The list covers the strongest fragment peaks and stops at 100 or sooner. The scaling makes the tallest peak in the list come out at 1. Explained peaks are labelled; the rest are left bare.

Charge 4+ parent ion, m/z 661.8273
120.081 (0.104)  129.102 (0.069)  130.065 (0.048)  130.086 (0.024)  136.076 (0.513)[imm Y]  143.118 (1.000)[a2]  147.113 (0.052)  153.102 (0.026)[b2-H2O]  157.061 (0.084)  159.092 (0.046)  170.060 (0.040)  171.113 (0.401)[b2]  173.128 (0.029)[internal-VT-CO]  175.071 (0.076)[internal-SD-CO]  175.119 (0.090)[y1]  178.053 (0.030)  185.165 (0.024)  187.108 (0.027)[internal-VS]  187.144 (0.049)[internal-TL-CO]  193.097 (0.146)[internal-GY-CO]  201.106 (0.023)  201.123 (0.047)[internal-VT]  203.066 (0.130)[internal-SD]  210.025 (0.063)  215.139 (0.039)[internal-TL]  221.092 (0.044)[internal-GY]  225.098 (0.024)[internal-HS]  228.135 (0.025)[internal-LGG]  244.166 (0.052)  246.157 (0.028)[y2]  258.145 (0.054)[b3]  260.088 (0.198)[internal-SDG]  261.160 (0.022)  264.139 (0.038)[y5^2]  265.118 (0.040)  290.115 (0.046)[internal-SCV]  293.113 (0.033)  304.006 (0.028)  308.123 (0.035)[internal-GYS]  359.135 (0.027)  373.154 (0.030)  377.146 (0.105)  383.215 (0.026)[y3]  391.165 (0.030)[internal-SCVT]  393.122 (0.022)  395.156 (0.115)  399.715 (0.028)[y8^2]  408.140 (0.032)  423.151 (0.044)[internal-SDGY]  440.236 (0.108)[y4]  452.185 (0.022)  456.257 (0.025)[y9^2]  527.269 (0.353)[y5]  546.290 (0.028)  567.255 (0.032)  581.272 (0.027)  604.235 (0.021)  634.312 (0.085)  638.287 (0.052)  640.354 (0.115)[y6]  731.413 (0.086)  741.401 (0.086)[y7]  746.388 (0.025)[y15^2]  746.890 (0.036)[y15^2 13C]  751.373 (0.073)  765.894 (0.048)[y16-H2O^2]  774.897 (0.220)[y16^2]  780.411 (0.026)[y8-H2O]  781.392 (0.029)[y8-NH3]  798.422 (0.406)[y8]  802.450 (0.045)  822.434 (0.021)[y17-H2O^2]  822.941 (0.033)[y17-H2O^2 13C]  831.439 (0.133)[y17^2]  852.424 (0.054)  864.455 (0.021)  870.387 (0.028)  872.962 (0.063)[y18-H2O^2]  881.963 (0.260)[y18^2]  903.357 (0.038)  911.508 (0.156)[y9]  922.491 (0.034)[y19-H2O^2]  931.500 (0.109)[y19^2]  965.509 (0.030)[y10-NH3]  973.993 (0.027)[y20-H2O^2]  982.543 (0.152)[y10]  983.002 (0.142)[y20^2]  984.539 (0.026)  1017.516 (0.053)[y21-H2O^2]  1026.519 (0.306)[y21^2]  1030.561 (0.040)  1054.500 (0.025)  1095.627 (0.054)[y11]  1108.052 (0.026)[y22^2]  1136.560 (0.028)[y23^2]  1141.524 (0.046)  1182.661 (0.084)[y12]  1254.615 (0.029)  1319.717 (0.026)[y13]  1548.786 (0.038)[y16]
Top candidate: AVSDGYSCVTLGGDHSLAIGTISGHAR
Confidence: very strong
Calculated monoisotopic mass: 2643.2711 Da
Explained intensity: 77%
Cleavages seen: 24 of 26
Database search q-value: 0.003
Protein's organism: Homo sapiens

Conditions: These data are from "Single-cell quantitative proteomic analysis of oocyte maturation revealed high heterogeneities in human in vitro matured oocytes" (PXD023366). The sample was taken from Homo sapiens. Recorded for this sample: material: oocyte (single cell); time: germinal vesicle stage; treatment: none (immature). The digesting enzyme was trypsin. Instrument used: Q Exactive HF. Fragmentation used: HCD.